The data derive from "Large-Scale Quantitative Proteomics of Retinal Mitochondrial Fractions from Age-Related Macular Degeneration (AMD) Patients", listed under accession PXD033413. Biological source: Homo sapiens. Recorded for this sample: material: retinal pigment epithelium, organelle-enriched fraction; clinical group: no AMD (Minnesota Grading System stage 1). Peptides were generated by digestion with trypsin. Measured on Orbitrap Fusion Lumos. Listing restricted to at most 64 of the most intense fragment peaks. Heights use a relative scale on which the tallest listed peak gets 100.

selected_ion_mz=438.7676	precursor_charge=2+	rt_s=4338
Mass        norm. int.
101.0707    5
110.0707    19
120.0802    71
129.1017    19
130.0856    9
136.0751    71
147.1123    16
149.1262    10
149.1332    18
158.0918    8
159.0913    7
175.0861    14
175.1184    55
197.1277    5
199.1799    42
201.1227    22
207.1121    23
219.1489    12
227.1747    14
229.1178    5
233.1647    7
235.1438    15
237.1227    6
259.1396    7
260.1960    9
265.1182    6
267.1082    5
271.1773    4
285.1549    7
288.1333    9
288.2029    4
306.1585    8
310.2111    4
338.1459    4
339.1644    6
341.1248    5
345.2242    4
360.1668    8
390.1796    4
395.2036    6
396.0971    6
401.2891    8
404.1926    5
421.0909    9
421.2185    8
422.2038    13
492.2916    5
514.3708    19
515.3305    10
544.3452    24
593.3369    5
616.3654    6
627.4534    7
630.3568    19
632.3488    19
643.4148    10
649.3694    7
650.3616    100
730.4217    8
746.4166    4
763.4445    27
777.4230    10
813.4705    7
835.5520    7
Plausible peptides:
* ILGTFLGR: 98%
Chemical formula: C41H69N11O10
Precursor mass error: -2.6 ppm
Share of listed intensity explained: 39%
Bond coverage: 6 of 7
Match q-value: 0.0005
Species: Homo sapiens
Precursor neutral mass: 875.521 Da
Residues the ladder does not order: L6-G7
Interpreted peaks:
mz,ion
120.0802,F immonium
158.0918,y1-17
175.1184,y1
199.1799,a2
227.1747,b2
345.2242,y3
492.2916,y4
593.3369,y5
632.3488,y6-18
650.3616,y6
746.4166,y7-17
763.4445,y7